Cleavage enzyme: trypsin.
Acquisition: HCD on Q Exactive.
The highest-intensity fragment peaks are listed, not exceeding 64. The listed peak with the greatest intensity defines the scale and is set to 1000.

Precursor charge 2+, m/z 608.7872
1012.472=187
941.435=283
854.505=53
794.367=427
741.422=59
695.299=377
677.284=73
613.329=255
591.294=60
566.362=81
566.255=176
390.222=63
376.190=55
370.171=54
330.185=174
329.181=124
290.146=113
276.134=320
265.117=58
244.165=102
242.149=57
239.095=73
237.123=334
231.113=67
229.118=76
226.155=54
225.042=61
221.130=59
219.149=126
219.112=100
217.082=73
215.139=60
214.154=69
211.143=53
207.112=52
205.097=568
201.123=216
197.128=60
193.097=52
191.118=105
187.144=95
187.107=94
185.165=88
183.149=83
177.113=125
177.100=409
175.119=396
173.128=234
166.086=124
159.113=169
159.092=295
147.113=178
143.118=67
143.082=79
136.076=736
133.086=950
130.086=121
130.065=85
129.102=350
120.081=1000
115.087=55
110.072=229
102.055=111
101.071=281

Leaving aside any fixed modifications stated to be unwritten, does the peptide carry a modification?
No, there is none to report.

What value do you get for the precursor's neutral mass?
Computed: 1215.560 Da. Method: (m/z − 1.00728) × 2.

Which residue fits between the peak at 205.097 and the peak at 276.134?
The distance between the peaks is 71.037, which fits the residue mass of alanine (A), 71.037.

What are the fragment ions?
175.119 → y1
290.146 → y2
566.255 → y4
695.299 → y5
794.367 → y6
941.435 → y7
1012.472 → y8
205.097 → b2
276.134 → b3
677.284 → y5-H2O
177.100 → a2
102.055 → immonium E
120.081 → immonium F

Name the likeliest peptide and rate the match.
GFAFVEFEDR
Confidence: near certain

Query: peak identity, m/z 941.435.
The peak at m/z 941.435 is the ion y7, which here means the last 7 residues (FVEFEDR), charge 1+.

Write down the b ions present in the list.
b2 and b3.

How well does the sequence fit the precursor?
The computed m/z is 608.7853; the error is therefore +3.1 ppm.

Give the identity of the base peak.
The signal at m/z 120.081 corresponds to immonium F, namely the immonium ion of phenylalanine.